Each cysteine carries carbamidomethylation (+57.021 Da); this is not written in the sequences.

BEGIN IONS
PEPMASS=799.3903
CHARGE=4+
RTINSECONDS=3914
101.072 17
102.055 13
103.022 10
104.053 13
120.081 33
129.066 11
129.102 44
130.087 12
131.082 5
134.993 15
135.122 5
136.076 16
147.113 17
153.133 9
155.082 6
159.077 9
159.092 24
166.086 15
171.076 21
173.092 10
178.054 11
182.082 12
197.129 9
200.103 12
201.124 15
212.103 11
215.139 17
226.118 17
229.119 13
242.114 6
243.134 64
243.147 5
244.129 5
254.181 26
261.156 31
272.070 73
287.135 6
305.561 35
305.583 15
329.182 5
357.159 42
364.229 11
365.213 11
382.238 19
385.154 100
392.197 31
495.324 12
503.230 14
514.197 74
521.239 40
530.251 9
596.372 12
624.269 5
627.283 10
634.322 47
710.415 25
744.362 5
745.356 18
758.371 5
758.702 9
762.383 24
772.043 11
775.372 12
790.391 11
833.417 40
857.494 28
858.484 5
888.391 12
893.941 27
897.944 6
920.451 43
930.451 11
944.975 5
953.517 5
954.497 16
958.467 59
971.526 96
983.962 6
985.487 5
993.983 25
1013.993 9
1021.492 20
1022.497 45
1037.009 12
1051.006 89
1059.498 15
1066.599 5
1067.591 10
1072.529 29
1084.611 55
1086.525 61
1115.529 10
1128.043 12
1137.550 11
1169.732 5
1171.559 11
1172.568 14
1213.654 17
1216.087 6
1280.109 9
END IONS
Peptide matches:
  SDLSRELEEISERLEEAGGATSAQVEM(+15.99)NK: 90%
Intensity explained: 27%; Bond coverage: 13 of 28; Protein: Myosin-8 (Myh8, P13542)
Interpreted peaks: 1051.006 (b(19)++) | 1086.525 (b(20)++) | 958.467 (b(16)++) | 1022.497 (b(18)++) | 129.102 (y(1)-H2O) | 261.156 (y(2)) | 893.941 (b(15)++) | 993.983 (b(17)++) | 147.113 (y(1)) | 101.072 (Imm-Q) | 1059.498 (b(9)) | 104.053 (Imm-M) | 102.055 (Imm-E) | 130.087 (y(1)-NH3) | 1128.043 (b(21)-H2O++) | 930.451 (b(8)) | 1171.559 (b(22)-H2O++) | 1280.109 (b(24)++) | 530.251 (b(9)++) | 758.702 (b(21)+++ M+1) | 1216.087 (b(23)++) | 287.135 (int(SAQ)) | 244.129 (y(2)-NH3) | 758.371 (b(21)+++) | 243.147 (y(2)-H2O) | 131.082 (y(2)++)

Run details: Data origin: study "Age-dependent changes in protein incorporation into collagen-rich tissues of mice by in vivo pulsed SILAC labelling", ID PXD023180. The sample material stems from Mus musculus. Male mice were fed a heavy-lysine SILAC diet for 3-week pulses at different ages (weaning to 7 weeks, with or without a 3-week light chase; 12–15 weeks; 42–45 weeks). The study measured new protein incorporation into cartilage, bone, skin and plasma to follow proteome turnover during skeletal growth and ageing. The protein sample was treated with trypsin for digestion. Ion dissociation was performed by HCD.